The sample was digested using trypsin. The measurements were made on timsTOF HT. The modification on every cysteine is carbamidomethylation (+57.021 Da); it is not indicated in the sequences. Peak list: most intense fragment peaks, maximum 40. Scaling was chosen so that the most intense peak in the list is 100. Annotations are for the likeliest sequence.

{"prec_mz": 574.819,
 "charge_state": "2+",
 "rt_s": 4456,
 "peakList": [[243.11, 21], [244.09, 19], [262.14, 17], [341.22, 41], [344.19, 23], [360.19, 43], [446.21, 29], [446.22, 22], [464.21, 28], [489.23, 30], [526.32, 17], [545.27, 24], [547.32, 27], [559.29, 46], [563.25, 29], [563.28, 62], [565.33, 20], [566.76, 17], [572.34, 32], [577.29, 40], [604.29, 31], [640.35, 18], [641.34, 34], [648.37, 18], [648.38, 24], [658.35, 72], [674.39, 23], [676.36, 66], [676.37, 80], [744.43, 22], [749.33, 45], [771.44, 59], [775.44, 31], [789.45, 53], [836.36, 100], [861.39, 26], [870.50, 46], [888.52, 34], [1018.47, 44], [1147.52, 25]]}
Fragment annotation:
- b6, 676.37
- b6-H2O, 658.35
- b7-H2O, 771.44
- b7, 789.45
- b8-H2O, 870.50
- b5-H2O, 559.29
- y3, 360.19
- internal QVL, 341.22
- b5, 577.29
- b8, 888.52
- y5, 572.34
- internal TFSQ, 464.21
- b3-H2O, 344.19
- y2-NH3, 244.09
- a6, 648.37
Assignment: LTFSQVLVQN, 80%
Observed mass: 1147.623 Da